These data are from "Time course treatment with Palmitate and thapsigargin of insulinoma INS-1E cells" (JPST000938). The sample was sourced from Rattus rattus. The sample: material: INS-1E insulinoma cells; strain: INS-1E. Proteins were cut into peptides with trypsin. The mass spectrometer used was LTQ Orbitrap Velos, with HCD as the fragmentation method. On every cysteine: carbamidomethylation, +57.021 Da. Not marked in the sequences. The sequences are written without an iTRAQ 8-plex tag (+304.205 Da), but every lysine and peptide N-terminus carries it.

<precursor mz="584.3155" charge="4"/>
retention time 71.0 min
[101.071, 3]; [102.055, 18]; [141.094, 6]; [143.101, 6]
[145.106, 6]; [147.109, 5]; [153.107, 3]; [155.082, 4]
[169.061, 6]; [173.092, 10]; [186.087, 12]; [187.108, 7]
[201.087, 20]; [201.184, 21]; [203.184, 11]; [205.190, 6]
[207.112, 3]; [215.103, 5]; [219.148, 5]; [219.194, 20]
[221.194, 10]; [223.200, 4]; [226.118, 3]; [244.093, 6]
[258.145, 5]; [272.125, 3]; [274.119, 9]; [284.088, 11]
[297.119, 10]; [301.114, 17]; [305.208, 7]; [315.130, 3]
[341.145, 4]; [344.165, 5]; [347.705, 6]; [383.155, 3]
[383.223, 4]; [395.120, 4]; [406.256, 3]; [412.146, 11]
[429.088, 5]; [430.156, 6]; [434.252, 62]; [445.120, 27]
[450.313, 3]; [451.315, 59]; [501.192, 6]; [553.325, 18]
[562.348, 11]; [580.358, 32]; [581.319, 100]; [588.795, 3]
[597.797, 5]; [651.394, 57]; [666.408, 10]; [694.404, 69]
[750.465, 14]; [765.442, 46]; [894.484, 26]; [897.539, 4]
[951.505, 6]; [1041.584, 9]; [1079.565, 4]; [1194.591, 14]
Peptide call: EFLAEGQDVGSFVAEK
Confidence: secure
Runners-up: none in contention
PTMs: only the fixed ones; Calculated monoisotopic mass: 2333.2365 Da; Precursor error: -1.5 ppm; Intensity explained: 75%; Order taken from the database: G10-S11
Assignments: 581.319 -> b2, 694.404 -> b3, 434.252 -> b1, 451.315 -> y1, 651.394 -> y3, 765.442 -> b4, 580.358 -> y2, 894.484 -> b5, 201.087 -> int AE, 553.325 -> a2, 102.055 -> Imm-E, 301.114 -> int GQD, 1194.591 -> b8, 750.465 -> y4, 186.087 -> int GQ, 562.348 -> y2-H2O, 173.092 -> int AE-CO, 297.119 -> int EGQ-H2O, 666.408 -> a3, 1041.584 -> y7, 305.208 -> intact tag, 187.108 -> int DV-CO, 244.093 -> int QD, 430.156 -> int EGQD, 951.505 -> b6, 215.103 -> int DV, 897.539 -> y5, 1079.565 -> b7, 101.071 -> Imm-Q, 315.130 -> int EGQ, 272.125 -> int DVG, 406.256 -> a1